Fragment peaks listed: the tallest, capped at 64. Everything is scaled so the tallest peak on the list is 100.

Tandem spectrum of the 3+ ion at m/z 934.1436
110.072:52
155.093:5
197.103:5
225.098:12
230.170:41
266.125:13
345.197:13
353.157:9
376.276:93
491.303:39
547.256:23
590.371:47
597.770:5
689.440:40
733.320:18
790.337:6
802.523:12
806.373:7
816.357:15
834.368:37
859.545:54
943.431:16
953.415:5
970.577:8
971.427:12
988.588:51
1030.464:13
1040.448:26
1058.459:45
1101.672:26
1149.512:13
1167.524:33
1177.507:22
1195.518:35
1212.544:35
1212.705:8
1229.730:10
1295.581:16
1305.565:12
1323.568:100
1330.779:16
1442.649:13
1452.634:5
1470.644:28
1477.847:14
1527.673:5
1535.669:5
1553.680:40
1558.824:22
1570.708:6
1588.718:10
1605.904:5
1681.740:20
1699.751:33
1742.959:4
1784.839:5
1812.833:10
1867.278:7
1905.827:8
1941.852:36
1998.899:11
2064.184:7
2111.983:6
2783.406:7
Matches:
1) [TMT6plex]-DSDDATHSHQFTQIEGLVVDK[TMT6plex], confident
Modified residues: a TMT 6/10/11-plex tag on the N-terminus and a TMT 6/10/11-plex tag on K21 | Formula: C115[13C]8H192N30[15N]2O42 | Theoretical neutral mass: 2799.4081 Da | Bond coverage: 18 of 20 | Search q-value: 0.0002 | Neutral mass: 2799.409 Da
Fragment ions:
110.072 imm H
197.103 int. HS-CO
225.098 int. HS
230.170 intact tag
266.125 int. HQ
345.197 b1
353.157 int. SHQ
376.276 y1
491.303 y2
547.256 b3
590.371 y3
689.440 y4
733.320 b5
802.523 y5
806.373 a6
816.357 b6-H2O
834.368 b6
859.545 y6
943.431 a7
953.415 b7-H2O
970.577 y7-H2O
971.427 b7
988.588 y7
1030.464 a8
1040.448 b8-H2O
1058.459 b8
1101.672 y8
1167.524 a9
1177.507 b9-H2O
1195.518 b9
1212.705 y9-NH3
1229.730 y9
1295.581 a10
1305.565 b10-H2O
1323.568 b10
1330.779 y10
1442.649 a11
1452.634 b11-H2O
1470.644 b11
1477.847 y11
1553.680 b12-H2O
1605.904 y12
1681.740 b13-H2O
1699.751 b13
1742.959 y13
1784.839 a14
1812.833 b14
1998.899 b16
2111.983 b17

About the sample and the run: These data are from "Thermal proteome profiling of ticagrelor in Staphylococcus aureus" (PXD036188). Derived from Staphylococcus aureus. Recorded for this sample: tmt mix: ticagrelor doses and temperatures (2D thermal proteome profiling). Peptides were generated by digestion with trypsin. Data acquired on Q Exactive.